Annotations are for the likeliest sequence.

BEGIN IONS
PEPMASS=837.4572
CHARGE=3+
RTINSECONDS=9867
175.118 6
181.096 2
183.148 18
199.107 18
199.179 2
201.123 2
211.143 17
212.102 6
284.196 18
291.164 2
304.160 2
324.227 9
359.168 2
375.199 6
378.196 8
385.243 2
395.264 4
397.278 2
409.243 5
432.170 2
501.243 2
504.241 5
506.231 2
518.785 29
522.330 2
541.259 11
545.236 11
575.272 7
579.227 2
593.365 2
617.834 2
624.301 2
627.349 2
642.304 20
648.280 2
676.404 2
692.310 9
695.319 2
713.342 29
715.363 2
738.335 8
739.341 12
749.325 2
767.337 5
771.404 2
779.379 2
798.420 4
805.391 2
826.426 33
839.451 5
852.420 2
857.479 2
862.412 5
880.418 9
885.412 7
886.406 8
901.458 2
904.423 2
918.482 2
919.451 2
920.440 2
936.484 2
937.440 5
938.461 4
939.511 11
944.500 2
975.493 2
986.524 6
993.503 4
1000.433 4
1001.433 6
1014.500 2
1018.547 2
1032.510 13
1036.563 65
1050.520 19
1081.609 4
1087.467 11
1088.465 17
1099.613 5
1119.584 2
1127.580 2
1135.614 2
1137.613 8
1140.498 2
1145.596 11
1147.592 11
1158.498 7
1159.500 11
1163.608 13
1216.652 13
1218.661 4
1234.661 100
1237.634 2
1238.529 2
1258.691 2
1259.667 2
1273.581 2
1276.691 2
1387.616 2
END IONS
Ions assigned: 291.164 [y3 +GSK]; 378.196 [y4 +S]; 541.259 [y5 +Y]; 642.304 [y6 +T]; 713.342 [y7 +A]; 826.426 [y8 +L]; 939.511 [y9 +L]; 1036.563 [y10 +P]; 518.785 [y10^2]; 1137.613 [y11 +T]; 1234.661 [y12 +P]; 617.834 [y12^2]; 284.196 [b3 +GLI]; 397.278 [b4 +L]; 936.484 [b9]; 993.503 [b10 +G]; 1050.520 [b11 +G]; 1163.608 [b12 +L]; 1276.691 [b13 +I]; 624.301 [y6-H2O]; 1018.547 [y10-H2O]; 1216.652 [y12-H2O]; 1218.661 [y24-NH3^2]; 627.349 [b6-H2O]; 771.404 [b8-H2O]; 975.493 [b10-H2O]; 986.524 [b11-CH4SO]; 1032.510 [b11-H2O]; 1099.613 [b12-CH4SO]; 1145.596 [b12-H2O]; 1258.691 [b13-H2O]; 1135.614 [a12]; 181.096 [int(PT-H2O)]; 183.148 [int(IP-CO)]; 199.107 [int(PT)]; 211.143 [int(IP)]; 324.227 [int(LIP)]; 375.199 [int(FGGL)]; 395.264 [int(PLLA)]; 409.243 [int(IPTP)]; 522.330 [int(PTPLL)]; 593.365 [int(PTPLLA)]
Top hit: GLILTM(ox)GSFGGLIPTPLLATYSGSK
Chance of being right: 0.99
Chemical formula: C115H188N26O34S
Calculated mass: 2509.3502 Da
Matched intensity: 68%
Backbone bonds with an ion: 16 of 24
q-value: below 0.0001
Source protein: Very-long-chain 3-oxoacyl-CoA reductase (IFA38, P38286)
Stretches of unproven order: G1-I3, T5-F9, G23-K25

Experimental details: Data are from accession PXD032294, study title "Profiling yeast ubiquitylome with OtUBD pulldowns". Sample origin: Saccharomyces cerevisiae. Experimental condition: material: whole cell lysate, affinity pulldown eluate; medium: YPD; time: mid-exponential phase. The protease used was trypsin. The experiment used Q Exactive as its mass spectrometer.